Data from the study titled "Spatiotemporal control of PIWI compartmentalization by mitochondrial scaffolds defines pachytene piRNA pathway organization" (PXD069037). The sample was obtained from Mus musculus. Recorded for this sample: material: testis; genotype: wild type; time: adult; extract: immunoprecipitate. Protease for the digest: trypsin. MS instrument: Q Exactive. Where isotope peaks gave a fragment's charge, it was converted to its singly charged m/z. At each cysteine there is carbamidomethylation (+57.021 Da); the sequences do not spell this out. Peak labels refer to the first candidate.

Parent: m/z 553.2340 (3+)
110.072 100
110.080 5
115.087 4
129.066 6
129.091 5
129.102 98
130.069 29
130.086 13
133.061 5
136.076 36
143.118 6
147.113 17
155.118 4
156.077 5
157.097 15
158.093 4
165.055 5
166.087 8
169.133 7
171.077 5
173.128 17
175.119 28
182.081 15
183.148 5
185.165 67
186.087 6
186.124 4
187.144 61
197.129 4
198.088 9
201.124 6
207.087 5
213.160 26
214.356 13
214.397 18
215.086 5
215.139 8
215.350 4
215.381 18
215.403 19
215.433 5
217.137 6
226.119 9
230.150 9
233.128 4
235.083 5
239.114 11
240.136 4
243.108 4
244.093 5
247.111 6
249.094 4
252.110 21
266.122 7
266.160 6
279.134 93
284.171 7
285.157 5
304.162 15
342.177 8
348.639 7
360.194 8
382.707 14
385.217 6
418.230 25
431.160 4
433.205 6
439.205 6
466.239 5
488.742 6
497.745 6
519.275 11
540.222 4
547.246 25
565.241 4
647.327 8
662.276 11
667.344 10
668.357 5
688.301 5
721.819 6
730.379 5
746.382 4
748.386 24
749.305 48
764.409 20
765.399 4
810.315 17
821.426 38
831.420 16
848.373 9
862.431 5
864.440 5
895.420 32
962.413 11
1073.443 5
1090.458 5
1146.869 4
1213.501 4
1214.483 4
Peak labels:
- immonium H, 110.07
- a1, 130.07
- y1-NH3, 158.09
- y1, 175.12
- b2, 215.09
- y2, 304.16
- internal-QNV, 342.18
- b6^2, 348.64
- b4, 431.16
- y3, 433.21
- y4, 547.25
- y5, 662.28
- y6, 749.31
- b7, 810.32
- y7, 848.37
- y8, 962.41
- y9-NH3, 1073.44
- y9, 1090.46
ID: [Delta:H(2)C(2)]-MGDTHQNVSDNEER
Estimated confidence: fairly high, 85%
Modified residues: an acetaldehyde adduct on the N-terminus | Source protein: E3 ubiquitin-protein ligase TRIM21 (Trim21, Q3U7K7) | Organism: Mus musculus